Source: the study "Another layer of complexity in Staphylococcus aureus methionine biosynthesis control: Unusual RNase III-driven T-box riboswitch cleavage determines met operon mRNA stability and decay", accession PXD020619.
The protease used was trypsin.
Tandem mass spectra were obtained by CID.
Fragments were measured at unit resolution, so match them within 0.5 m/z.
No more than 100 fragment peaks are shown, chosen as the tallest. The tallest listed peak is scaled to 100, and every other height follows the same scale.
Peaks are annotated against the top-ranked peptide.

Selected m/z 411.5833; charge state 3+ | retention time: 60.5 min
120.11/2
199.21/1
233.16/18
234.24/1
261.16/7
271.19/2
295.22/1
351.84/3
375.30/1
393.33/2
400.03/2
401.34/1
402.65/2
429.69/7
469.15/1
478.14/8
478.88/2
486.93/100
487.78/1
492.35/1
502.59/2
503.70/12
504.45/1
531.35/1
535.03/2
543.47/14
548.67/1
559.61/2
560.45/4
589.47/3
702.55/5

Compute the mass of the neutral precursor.
From (m/z − 1.00728) × 3 we get 1231.728 Da.

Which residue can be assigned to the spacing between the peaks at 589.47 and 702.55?
The gap is 113.08, which matches leucine or isoleucine (L/I), residue mass 113.08.

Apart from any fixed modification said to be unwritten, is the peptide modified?
No, none to report.

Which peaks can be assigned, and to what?
486.93 -> y9^2, 233.16 -> a2, 543.47 -> y10^2, 261.16 -> b2, 429.69 -> y8^2, 702.55 -> y6, 589.47 -> y5, 351.84 -> y6^2, 502.59 -> y4, 531.35 -> b5

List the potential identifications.
FINGVLSNIKK
Estimated confidence: very high

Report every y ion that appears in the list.
y4, y5, y6, y8, y9 and y10.

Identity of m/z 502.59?
Identity of m/z 502.59: y4 - the last 4 residues (NIKK), charge 1+.

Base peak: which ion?
The signal at m/z 486.93 corresponds to y9^2, namely the last 9 residues (NGVLSNIKK), charge 2+.